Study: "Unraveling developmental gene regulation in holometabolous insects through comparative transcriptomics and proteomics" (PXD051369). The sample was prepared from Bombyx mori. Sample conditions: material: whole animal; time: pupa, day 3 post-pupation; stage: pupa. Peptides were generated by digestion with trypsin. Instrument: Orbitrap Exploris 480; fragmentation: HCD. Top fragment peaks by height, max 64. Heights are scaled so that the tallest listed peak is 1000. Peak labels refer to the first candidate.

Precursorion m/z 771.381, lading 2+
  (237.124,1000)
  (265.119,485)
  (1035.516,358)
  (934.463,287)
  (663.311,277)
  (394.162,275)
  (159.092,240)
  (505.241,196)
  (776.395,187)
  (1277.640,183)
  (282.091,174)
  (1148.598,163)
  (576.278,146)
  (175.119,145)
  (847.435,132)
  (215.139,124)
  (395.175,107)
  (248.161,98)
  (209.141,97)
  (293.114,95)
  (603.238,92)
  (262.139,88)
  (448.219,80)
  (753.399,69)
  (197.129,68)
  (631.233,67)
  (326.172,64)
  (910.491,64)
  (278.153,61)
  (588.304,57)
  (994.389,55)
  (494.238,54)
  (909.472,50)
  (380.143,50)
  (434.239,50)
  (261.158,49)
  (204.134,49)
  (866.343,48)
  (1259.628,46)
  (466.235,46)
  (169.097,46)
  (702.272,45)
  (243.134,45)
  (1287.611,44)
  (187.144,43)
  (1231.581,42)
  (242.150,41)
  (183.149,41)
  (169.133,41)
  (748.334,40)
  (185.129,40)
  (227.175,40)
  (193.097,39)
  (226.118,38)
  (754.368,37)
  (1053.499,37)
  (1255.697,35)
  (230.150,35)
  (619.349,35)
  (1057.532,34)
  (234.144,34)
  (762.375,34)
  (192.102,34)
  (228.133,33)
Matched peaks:
262.139 y2 +DK
448.219 y3 +W
505.241 y4 +G
576.278 y5 +A
663.311 y6 +S
776.395 y7 +I
847.435 y8 +A
934.463 y9 +S
1035.516 y10 +T
1148.598 y11 +L
1277.640 y12 +E
265.119 b2 +TY
394.162 b3 +E
1259.628 y12-H2O
237.124 a2
762.375 parent-H2O^2+
185.129 internal-AI
187.144 internal-LT-CO
197.129 internal-LT-H2O
215.139 internal-LT
243.134 internal-EL
293.114 internal-YE
159.092 imm(W)
Peptide call: TYELTSAISAGWDK
Assignment confidence: high, 99%
Other contenders: none close
Bonds covered: 11 of 13; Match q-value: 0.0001; Neutral mass: 1540.747 Da